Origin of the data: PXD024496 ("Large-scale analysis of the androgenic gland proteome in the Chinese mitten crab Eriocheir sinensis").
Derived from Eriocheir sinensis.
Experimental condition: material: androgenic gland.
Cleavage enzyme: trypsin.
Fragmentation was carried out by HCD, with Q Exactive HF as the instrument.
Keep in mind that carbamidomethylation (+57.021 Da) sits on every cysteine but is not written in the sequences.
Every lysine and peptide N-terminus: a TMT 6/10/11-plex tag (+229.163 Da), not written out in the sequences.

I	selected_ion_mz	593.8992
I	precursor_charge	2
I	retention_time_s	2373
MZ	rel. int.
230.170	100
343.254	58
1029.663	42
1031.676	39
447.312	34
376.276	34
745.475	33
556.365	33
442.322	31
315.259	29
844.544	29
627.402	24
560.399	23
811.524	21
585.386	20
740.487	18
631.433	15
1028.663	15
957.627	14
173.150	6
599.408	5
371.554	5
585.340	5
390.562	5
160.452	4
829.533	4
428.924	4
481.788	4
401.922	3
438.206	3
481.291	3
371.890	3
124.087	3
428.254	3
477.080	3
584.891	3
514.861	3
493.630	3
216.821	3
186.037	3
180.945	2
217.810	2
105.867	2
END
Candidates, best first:
1. LVGQIAK (confidence 50%)
2. LVGIQAK (confidence 15%)
These differ by one swap of neighbours.
Marked peaks, taking the likeliest candidate:
230.17  intact tag
315.26  a1
343.25  b1
376.28  y1
442.32  b2
447.31  y2
560.40  y3
584.89  precursor-H2O(2+)
585.39  precursor-NH3(2+)
599.41  a4
627.40  b4
740.49  b5
745.48  y5
811.52  b6
844.54  y6